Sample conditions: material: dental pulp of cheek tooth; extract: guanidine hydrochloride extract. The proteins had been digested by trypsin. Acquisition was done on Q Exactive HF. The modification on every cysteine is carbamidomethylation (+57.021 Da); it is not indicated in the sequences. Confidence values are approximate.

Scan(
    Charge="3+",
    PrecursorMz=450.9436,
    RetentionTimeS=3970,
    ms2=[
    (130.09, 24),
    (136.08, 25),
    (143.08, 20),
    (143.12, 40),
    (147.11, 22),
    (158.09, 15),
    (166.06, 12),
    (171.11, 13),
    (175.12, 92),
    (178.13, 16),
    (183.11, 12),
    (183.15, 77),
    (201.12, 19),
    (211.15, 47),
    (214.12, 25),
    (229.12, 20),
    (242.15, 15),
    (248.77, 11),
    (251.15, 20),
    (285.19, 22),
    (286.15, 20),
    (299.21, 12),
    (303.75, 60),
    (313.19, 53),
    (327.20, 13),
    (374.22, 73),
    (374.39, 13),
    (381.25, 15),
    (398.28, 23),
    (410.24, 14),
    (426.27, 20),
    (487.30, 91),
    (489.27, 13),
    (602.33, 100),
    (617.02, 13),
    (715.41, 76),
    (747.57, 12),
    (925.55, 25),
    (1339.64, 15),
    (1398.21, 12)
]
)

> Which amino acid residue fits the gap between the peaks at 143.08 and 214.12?
A residue mass of 71.04, that of alanine (A), matches the observed gap of 71.04.

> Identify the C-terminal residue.
Arginine, symbol R.

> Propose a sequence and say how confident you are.
  AAAVLPILDLAQR (high, 99%)

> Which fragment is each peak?
b(2) (143.08), internal AV-CO (143.12), y(1)-NH3 (158.09), internal AV (171.11), y(1) (175.12), internal LP-CO (183.15), internal LD-CO (201.12), internal LP (211.15), b(3) (214.12), internal LD (229.12), internal AAV (242.15), a(4) (285.19), y(2)-NH3 (286.15), b(4) (313.19), y(3) (374.22), internal AVLP (381.25), a(5) (398.28), b(5) (426.27), y(4) (487.30), y(5) (602.33), y(6) (715.41), y(8) (925.55)

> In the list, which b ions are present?
b2, b3, b4 and b5.

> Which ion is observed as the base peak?
Peak m/z 602.33 -> y(5): the last 5 residues (DLAQR), charge 1+.

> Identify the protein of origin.
NADH dehydrogenase [ubiquinone] flavoprotein 2, mitochondrial (NDUFV2, A0A9L0RXB1), residues 91 to 103.

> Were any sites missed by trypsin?
The peptide contains none.